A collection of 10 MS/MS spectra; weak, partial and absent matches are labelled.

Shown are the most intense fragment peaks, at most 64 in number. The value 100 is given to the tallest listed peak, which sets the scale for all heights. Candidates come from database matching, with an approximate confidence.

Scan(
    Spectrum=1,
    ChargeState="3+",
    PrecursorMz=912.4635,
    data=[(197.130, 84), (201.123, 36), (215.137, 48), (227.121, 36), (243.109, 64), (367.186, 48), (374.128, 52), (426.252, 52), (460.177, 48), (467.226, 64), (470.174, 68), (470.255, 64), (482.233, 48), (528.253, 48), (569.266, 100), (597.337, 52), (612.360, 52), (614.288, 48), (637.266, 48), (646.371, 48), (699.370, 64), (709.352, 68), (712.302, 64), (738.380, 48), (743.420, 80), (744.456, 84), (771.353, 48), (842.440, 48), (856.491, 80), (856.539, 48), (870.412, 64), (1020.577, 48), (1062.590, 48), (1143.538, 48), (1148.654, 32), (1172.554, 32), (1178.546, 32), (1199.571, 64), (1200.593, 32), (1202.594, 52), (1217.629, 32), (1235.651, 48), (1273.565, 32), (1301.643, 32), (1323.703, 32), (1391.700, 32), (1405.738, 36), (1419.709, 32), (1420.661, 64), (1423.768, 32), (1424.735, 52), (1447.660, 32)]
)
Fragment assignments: 856.539 (y7), 1148.654 (y9), 1235.651 (y10), 1423.768 (y12), 467.226 (b4), 614.288 (b5), 1199.571 (b11), 1405.738 (y12-H2O), 712.302 (b6-NH3), 197.130 (a2)
Assignment: [Gln->pyro-Glu]-QINQFDLSGNVITSSEYLPTLWVK
P(correct): 90%
Error: -6.1 ppm
Cleavages seen: 7 of 23
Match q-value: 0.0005

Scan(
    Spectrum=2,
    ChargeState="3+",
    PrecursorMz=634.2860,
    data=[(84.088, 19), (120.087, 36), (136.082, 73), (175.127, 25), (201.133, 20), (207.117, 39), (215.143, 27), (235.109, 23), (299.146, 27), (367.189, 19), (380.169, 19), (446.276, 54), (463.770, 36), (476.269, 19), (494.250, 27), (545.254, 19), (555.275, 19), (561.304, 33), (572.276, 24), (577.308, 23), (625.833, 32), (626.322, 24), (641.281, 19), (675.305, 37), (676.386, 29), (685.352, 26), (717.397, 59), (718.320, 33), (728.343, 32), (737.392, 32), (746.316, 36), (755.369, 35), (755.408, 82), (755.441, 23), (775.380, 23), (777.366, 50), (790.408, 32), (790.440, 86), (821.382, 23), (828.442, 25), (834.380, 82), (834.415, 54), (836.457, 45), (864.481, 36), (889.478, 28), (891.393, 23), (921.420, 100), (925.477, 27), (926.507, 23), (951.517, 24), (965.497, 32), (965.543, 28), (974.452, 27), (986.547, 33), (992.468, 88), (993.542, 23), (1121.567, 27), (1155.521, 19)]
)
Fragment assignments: 446.276 (y4), 561.304 (y5), 777.366 (y7), 834.380 (y8), 921.420 (y9), 992.468 (y10), 1155.521 (y11), 235.109 (b2), 974.452 (y10-H2O), 891.393 (b8-H2O), 207.117 (a2)
Assignment: FSPDGELYASGSEDGTLR
P(correct): 90%
Error: -6.6 ppm
Cleavages seen: 8 of 17
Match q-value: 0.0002

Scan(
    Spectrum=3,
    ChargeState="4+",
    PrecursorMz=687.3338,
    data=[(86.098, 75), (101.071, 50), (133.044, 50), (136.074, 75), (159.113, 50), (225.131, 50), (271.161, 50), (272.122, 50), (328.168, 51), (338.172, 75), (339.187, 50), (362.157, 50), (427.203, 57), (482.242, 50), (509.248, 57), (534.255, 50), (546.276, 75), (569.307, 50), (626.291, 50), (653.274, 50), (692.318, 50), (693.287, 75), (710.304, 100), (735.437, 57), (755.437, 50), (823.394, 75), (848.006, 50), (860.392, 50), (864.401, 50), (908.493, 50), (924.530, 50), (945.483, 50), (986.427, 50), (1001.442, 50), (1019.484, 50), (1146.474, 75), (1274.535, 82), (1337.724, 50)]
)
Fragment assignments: 710.304 (y5), 823.394 (y6), 1146.474 (y8), 1274.535 (y9), 864.401 (y13^2), 1019.484 (b9), 693.287 (y5-NH3), 1001.442 (b9-H2O), 534.255 (internal-YLQE), 86.098 (L/I immonium), 101.071 (Q immonium), 133.044 (C(cam) immonium), 136.074 (Y immonium)
Assignment: FLGLDEEQSVQLLQC[Carbamidomethyl]YLQEDYR
P(correct): 60%
Alternatives: other (prob. 40%)

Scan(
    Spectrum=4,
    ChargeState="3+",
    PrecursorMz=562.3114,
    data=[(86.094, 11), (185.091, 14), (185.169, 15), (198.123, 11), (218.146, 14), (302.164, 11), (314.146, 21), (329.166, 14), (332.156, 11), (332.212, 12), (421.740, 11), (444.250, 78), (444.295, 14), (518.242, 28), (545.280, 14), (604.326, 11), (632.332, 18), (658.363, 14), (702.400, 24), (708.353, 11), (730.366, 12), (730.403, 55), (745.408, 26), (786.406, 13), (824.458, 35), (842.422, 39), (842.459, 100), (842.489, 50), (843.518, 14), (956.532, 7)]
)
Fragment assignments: 218.146 (y2), 444.250 (y4), 745.408 (y7), 842.459 (y8), 421.740 (y8^2), 730.403 (b6), 824.458 (y8-H2O), 702.400 (a6), 185.091 (internal-PS), 518.242 (internal-PSFW), 86.094 (L/I immonium)
Assignment: VLPSFWIPSLTPEAK
P(correct): 90%
Error: -6.7 ppm
Cleavages seen: 5 of 14
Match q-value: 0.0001

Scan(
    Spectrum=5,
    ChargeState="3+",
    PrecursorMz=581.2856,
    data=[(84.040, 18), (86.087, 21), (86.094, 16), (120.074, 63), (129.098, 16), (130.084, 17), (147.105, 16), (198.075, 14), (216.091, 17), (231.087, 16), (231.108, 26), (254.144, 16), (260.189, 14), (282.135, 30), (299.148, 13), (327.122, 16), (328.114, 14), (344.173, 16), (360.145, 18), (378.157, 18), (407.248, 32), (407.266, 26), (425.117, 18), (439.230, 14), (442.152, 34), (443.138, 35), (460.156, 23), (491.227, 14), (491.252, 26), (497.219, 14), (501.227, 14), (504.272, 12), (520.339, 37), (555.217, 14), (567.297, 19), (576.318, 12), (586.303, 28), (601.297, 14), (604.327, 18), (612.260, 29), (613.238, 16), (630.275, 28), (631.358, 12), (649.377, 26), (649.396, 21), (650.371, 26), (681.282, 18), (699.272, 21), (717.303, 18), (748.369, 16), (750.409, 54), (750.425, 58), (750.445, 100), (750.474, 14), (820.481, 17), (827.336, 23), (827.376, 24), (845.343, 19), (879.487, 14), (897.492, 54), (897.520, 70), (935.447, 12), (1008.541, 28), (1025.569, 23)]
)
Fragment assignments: 407.266 (y3), 649.396 (y5), 750.445 (y6), 897.520 (y7), 1025.569 (y8), 630.275 (b6), 717.303 (b7), 130.084 (y1-NH3), 879.487 (y7-H2O), 1008.541 (y8-NH3), 504.272 (y8-H2O^2), 576.318 (y10-H2O^2), 328.114 (b3-NH3), 442.152 (b4-H2O), 443.138 (b4-NH3), 612.260 (b6-H2O), 613.238 (b6-NH3), 491.252 (internal-FTEI), 86.094 (L/I immonium)
Assignment: QSEDLGSQFTEIFIK
P(correct): 90%
Error: -12.7 ppm
Cleavages seen: 6 of 14
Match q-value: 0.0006

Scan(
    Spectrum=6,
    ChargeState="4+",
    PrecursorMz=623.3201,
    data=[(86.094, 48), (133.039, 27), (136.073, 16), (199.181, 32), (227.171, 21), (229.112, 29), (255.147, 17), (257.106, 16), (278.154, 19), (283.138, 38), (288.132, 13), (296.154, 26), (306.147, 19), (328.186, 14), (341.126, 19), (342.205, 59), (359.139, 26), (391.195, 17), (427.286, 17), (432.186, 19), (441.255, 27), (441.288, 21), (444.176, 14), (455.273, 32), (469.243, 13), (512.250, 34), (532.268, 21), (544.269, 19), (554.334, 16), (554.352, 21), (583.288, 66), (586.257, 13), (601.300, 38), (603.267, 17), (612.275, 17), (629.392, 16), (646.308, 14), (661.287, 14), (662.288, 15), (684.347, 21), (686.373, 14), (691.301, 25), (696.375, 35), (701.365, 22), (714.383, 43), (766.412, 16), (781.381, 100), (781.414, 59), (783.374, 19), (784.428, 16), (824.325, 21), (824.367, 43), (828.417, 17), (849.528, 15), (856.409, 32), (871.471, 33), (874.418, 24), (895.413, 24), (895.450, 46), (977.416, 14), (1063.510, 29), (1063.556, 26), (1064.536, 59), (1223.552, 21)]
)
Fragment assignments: 583.288 (y4), 684.347 (y5), 781.381 (y6), 391.195 (y6^2), 895.450 (y7), 1063.510 (y9), 532.268 (y9^2), 1223.552 (y10), 612.275 (y10^2), 227.171 (b2), 342.205 (b3), 554.352 (b5), 603.267 (y10-H2O^2), 199.181 (a2), 283.138 (internal-PAN), 328.186 (internal-DIV), 341.126 (internal-PTC[Carbamidomethyl]-H2O), 359.139 (internal-PTC[Carbamidomethyl]), 432.186 (internal-SALC[Carbamidomethyl]), 86.094 (L/I immonium)
Assignment: ILDIVPPTFSALC[Carbamidomethyl]PANPTC[Carbamidomethyl]IYK
P(correct): 90%
Error: -7.4 ppm
Cleavages seen: 9 of 21
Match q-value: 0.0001

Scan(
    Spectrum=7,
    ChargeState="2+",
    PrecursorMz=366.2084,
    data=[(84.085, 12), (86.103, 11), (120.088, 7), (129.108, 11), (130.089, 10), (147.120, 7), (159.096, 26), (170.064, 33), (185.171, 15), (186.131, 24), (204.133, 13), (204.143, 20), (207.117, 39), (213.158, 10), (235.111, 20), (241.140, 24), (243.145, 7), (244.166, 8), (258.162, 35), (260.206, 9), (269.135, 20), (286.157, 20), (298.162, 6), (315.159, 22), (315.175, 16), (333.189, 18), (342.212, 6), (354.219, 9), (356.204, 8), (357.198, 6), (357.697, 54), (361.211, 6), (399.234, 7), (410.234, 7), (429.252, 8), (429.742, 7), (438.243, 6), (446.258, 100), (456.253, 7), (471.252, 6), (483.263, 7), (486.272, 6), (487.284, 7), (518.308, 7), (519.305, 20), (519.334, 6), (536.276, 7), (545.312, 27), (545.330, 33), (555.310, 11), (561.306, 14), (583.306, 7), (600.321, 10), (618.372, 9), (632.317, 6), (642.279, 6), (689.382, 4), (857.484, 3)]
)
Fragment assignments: 333.189 (y3), 243.145 (b3), 342.212 (b4), 399.234 (b5), 486.272 (b6), 315.175 (y3-H2O), 357.697 (p-NH3^2)
Assignment: GKGVGSAR
P(correct): 90%
Error: -8.7 ppm
Cleavages seen: 4 of 7
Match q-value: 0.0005

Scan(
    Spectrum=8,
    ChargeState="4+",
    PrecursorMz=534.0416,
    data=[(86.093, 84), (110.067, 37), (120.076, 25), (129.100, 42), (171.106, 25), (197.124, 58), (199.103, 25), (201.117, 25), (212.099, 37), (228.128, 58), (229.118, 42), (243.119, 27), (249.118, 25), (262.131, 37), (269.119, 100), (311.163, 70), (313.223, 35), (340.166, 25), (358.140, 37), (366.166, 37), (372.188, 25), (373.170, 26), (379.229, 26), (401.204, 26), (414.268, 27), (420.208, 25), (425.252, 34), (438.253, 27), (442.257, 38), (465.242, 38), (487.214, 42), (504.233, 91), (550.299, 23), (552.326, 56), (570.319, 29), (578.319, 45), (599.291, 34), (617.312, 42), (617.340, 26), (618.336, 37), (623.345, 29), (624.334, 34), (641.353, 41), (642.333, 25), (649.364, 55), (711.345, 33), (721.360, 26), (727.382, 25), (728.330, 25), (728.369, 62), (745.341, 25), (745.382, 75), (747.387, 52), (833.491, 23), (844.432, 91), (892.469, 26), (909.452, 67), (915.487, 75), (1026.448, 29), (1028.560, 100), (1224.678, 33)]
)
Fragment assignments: 504.233 (y4), 617.312 (y5), 745.382 (y6), 844.432 (y7), 915.487 (y8), 1028.560 (y9), 1224.678 (y11), 228.128 (b3), 442.257 (b5), 570.319 (b6), 641.353 (b7), 909.452 (b10), 129.100 (y1-H2O), 372.188 (y3-H2O), 373.170 (y3-NH3), 487.214 (y4-NH3), 623.345 (b7-H2O), 624.334 (b7-NH3), 414.268 (a5), 269.119 (internal-PGN), 465.242 (internal-PGNPV), 578.319 (internal-PGNPVL), 86.093 (L/I immonium)
Assignment: LGGLTQAPGNPVLAVQINQDK
P(correct): 90%
Error: -10.1 ppm
Cleavages seen: 11 of 20
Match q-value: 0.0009

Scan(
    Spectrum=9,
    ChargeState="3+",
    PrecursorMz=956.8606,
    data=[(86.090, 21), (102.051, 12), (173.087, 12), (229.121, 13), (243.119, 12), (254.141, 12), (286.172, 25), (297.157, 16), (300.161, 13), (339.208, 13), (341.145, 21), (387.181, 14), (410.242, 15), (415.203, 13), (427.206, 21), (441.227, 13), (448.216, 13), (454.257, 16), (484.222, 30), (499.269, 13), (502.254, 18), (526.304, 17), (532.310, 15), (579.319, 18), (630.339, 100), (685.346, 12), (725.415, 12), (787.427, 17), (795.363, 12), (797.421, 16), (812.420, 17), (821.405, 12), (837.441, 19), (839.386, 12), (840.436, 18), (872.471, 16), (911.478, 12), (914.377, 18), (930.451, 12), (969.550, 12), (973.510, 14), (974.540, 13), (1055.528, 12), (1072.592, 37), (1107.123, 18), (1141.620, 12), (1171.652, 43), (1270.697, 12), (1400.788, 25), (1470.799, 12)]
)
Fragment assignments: 630.339 (y5), 872.471 (y7), 973.510 (y8), 1072.592 (y9), 1171.652 (y10), 1470.799 (y13), 1107.123 (y21^2), 286.172 (b3), 387.181 (y3-H2O), 725.415 (y6-H2O)
Assignment: TALLDAAGVASLLTTAEVVVTEIPKEEK
P(correct): 90%
Error: -5.0 ppm
Cleavages seen: 8 of 27
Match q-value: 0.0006

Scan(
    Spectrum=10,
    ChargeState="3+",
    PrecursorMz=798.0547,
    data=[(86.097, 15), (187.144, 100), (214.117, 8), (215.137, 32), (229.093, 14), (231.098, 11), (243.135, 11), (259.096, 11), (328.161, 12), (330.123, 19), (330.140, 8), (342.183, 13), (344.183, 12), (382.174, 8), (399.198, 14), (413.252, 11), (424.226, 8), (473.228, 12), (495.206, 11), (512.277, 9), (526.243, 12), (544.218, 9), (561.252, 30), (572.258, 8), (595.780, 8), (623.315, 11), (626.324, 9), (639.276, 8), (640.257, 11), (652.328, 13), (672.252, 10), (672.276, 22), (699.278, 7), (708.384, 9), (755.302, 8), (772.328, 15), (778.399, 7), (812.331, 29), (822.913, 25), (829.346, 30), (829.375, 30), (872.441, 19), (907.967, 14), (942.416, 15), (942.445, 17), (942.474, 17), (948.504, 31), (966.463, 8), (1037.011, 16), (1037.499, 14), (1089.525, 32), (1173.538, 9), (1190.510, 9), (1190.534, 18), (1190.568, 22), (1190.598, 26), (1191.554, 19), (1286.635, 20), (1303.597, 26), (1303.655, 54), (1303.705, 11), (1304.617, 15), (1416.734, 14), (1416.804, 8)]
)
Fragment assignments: 1190.568 (y11), 595.780 (y11^2), 1303.655 (y12), 652.328 (y12^2), 1416.734 (y13), 1089.525 (b10), 942.445 (y9-H2O), 1173.538 (y11-NH3), 1286.635 (y12-NH3), 86.097 (L/I immonium)
Assignment: WTLDASQSSLLETDGEQPSSLK
P(correct): 60%
Alternatives: other (prob. 40%)

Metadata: The sample originates from Homo sapiens. Tryptic digest of 4 µg cell lysate injected directly onto a 2 m, 100 µm i.d. monolithic silica C18 capillary column; 8 h gradient at 500 nL/min; TripleTOF 5600; triplicate measurements. Digested with trypsin. Note that the instrument was TripleTOF 5600.